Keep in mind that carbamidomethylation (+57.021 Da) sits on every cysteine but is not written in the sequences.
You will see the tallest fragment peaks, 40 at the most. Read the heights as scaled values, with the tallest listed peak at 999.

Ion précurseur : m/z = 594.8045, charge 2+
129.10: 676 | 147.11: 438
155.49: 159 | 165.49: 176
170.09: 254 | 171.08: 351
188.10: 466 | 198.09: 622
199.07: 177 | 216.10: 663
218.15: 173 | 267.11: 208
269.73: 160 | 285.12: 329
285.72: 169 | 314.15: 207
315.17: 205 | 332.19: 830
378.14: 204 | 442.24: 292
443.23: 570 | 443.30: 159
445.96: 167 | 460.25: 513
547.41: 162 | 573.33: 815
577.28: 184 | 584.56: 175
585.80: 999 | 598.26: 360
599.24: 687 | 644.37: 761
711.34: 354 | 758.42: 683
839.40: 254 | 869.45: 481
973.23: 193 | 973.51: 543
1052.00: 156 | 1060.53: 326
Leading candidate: QSSQNAIQNAK
Reliability: 99%
Error: +4.2 ppm
Source protein: Nuclear pore complex protein Nup153 (LOC113506133, A0A7E5WVF1)
Species: Trichoplusia ni
Measured neutral mass: 1187.594 Da
Order taken from the database: S3-Q4
Matched peaks: 129.10 is y1-H2O; 147.11 is y1; 188.10 is a2; 198.09 is b2-H2O; 199.07 is b2-NH3; 216.10 is b2; 218.15 is y2; 285.12 is b3-H2O; 314.15 is internal-QNA; 315.17 is y3-NH3; 332.19 is y3; 442.24 is y4-H2O; 443.23 is y4-NH3; 460.25 is y4; 573.33 is y5; 585.80 is prec-H2O(2+); 598.26 is b6-H2O; 599.24 is b6-NH3; 644.37 is y6; 711.34 is b7-H2O; 758.42 is y7; 839.40 is b8-H2O; 869.45 is y8-NH3; 973.51 is y9; 1060.53 is y10

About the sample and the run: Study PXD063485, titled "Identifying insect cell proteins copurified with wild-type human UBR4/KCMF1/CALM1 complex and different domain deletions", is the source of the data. organism=Trichoplusia ni. Conditions of this sample: strain: High Five cells; material: purified recombinant human UBR4/KCMF1/CALM1 complex with copurified insect proteins; extract: HisTrap affinity and size-exclusion purification. The sample was digested using trypsin. Instrument used: Orbitrap Exploris 480. Fragmentation used: HCD.